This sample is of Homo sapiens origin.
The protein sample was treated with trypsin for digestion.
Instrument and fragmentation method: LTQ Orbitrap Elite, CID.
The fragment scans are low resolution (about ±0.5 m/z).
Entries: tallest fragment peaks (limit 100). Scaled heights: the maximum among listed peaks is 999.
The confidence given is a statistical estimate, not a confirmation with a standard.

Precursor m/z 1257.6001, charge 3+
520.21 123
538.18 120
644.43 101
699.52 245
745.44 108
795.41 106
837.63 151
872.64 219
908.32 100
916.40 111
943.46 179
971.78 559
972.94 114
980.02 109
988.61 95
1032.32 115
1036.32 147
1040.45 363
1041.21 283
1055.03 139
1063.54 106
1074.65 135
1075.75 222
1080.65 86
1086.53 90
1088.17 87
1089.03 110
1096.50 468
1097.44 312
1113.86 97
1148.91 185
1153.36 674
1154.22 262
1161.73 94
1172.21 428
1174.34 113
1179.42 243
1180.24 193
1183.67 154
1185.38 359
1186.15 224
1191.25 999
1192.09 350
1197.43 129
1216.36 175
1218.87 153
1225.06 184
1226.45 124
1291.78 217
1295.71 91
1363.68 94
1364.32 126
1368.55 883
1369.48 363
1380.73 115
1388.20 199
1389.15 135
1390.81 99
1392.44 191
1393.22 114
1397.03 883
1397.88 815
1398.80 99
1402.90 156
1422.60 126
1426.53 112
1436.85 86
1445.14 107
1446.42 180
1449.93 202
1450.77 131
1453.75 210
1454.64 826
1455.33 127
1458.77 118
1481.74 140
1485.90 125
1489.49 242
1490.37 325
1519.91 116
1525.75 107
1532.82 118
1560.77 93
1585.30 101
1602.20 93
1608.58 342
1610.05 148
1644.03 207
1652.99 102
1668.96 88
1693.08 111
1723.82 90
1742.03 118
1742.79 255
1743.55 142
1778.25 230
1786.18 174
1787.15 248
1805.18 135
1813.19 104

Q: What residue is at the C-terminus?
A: That is lysine (K).

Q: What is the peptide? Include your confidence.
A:
- SLGPNSC(+47.98)SANGPGLYLIHGPNLYC(+57.02)YSDVEKLNAAK (85%)

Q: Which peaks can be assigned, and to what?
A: b6-H2O or y10^2+ at 538.18, y6 at 644.43, y12^2+ at 699.52, y8 at 872.64, y17^2+ at 971.78, b11 at 1036.32, y18^2+ or b21-H2O^2+ at 1040.45, y10 at 1074.65, y19^2+ at 1096.50, y20^2+ at 1153.36, y32^3+ at 1172.21, b33^3+ at 1185.38, y33^3+ at 1191.25, y24^2+ at 1368.55, y25^2+ at 1397.03, y26^2+ at 1453.75, y27^2+ at 1489.49, y28^2+ at 1532.82, y13 at 1560.77, y29^2+ at 1608.58, b32^2+ at 1742.03, y33^2+ at 1786.18, b34^2+ at 1813.19

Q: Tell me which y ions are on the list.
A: y6, y8, y10, y12, y13, y17, y19, y20, y24, y25, y26, y27, y28, y29, y32 and y33.

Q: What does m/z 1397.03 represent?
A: The identity of the m/z 1397.03 peak is y25^2+: the last 25 residues (GPGLYLIHGPNLYCYSDVEKLNAAK), charge 2+.